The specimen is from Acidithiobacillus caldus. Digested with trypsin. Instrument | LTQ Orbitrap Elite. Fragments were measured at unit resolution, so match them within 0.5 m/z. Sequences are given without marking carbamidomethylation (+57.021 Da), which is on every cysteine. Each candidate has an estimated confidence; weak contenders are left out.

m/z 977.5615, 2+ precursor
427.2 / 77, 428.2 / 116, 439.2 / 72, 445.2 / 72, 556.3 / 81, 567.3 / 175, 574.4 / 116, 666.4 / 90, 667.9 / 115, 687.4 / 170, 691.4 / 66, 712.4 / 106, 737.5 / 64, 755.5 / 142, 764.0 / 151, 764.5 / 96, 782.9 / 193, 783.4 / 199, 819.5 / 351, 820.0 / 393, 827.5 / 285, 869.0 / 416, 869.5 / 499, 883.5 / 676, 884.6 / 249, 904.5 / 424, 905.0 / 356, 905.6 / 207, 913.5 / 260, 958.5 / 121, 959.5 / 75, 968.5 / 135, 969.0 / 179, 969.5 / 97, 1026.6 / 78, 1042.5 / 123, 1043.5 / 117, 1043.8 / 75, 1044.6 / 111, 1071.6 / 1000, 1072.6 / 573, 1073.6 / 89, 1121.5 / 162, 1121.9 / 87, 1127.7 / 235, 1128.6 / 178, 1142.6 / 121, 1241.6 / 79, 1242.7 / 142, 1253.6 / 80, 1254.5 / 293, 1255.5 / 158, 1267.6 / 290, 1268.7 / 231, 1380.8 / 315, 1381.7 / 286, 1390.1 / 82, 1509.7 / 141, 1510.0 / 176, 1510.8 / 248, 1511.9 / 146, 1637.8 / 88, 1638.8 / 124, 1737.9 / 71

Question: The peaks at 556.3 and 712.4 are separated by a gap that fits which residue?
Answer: A gap of 156.1 fits arginine (R), residue mass 156.1.

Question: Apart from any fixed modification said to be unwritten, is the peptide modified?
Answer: No, none.

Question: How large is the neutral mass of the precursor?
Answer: First m/z − 1.00728, then × 2: 1953.108 Da.

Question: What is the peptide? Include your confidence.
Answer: KISNIRDMLPVLEQVAK
Est. probability: 0.99

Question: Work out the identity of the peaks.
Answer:
y4-H2O 427.2
y4-NH3 428.2
y4 445.2
b5 556.3
y5 574.4
y6 687.4
b6 712.4
b13²⁺ 755.5
b14²⁺ 819.5
b7 827.5
b15²⁺ 869.0
y8 883.5
y8 13C 884.6
b16²⁺ or y16-H2O²⁺ 904.5
y16²⁺ 913.5
b8 958.5
b8 13C 959.5
p-H2O²⁺ 968.5
b9 1071.6
b9 13C 1072.6
y10 1127.7
y10 13C 1128.6
y11 1242.7
b11 1267.6
b11 13C 1268.7
b12 1380.8
b13 1510.0
y13 1511.9
b14 1637.8

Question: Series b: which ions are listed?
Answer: b5, b6, b7, b8, b9, b11, b12, b13, b14 and b15.

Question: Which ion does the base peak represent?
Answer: m/z 1071.6: b9, the first 9 residues (KISNIRDML), charge 1+.

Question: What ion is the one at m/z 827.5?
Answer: Identity of m/z 827.5: b7 - the first 7 residues (KISNIRD), charge 1+.

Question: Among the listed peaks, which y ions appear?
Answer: y4, y5, y6, y8, y10, y11, y13 and y16.